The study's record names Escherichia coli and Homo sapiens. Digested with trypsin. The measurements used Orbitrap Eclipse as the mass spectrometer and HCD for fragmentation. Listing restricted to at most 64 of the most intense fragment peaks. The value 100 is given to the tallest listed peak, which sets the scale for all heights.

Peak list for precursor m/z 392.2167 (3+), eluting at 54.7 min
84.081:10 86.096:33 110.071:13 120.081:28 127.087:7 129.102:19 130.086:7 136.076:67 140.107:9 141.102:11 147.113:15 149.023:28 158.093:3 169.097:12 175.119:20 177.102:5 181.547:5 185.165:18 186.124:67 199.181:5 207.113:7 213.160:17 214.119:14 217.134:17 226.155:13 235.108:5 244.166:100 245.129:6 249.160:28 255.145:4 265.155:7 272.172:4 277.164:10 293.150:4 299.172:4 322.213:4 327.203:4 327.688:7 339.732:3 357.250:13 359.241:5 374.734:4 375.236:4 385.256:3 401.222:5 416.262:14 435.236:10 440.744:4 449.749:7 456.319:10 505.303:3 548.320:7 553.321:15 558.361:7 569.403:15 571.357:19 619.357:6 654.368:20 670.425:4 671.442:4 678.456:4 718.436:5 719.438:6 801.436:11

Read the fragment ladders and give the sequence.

The uncharged mass of the precursor at m/z 392.2167 (3+) is 1173.628 Da.

y-ion series, C-terminus onward, starting at 19.018 (water plus a proton):
y1 175.119: +156.101 = R
y? 359.241: +184.122 = a gap that could be A + L/I
y? 416.262: +57.021 = G
y? 553.321: +137.059 = H
y? 654.368: +101.047 = T
y? 801.436: +147.068 = F
The last y ion falls 373.20 short of MH+, which corresponds to residues left unassigned

Combined: (373.20 Da)FTHG(184.122 Da)R. These steps give only the mass of each gap.

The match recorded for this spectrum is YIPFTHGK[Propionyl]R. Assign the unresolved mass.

Gap 373.20 -> YIP (373.200)
Gap 184.122 -> K[Propionyl] (184.121)
The peptide's calculated mass is 1173.629 Da.

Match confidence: 90%
Annotation: {"175.119": "y(1)", "359.241": "y(2)", "416.262": "y(3)", "553.321": "y(4)", "277.164": "y(4)++", "654.368": "y(5)", "327.688": "y(5)++", "801.436": "y(6)", "401.222": "y(6)++", "449.749": "y(7)++", "158.093": "y(1)-NH3", "440.744": "y(7)-H2O++", "249.160": "a(2)", "86.096": "Imm-L/I", "110.071": "Imm-H", "120.081": "Imm-F", "136.076": "Imm-Y"}